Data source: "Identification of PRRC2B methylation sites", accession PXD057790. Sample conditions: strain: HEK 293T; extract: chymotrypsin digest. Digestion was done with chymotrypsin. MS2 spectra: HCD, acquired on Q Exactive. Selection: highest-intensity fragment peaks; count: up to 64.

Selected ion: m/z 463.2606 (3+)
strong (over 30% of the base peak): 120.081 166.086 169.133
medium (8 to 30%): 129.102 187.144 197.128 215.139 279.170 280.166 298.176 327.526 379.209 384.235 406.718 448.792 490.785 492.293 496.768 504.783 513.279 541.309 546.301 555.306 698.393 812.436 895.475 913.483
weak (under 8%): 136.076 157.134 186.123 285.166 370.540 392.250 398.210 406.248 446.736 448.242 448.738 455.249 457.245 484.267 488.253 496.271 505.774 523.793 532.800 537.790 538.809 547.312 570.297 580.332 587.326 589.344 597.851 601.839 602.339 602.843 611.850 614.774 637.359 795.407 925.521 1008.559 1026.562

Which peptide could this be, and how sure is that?
RQVEGKNPVTIF (99%)

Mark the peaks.
120.081 immonium F
166.086 y1
169.133 int(PV-CO)
546.301 b10-H2O^2
812.436 b7
698.393 b6
197.128 int(PV)
187.144 int(TI-CO)
280.166 int(PVT-H2O)
555.306 b10^2
513.279 b4
215.139 int(TI)
504.783 b9^2
384.235 b3
406.718 b7^2
279.170 y2
298.176 int(PVT)
496.271 b9-NH3^2
602.843 b11-H2O^2
455.249 b8^2
1008.559 b9
186.123 int(GK)
446.736 b8-NH3^2
570.297 b5
795.407 b7-NH3
285.166 b2
398.210 b7-NH3^2
611.850 b11^2

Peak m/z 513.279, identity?
The peak at m/z 513.279 is assigned to b4, which represents the first 4 residues (RQVE), charge 1+.

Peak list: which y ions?
y1 and y2.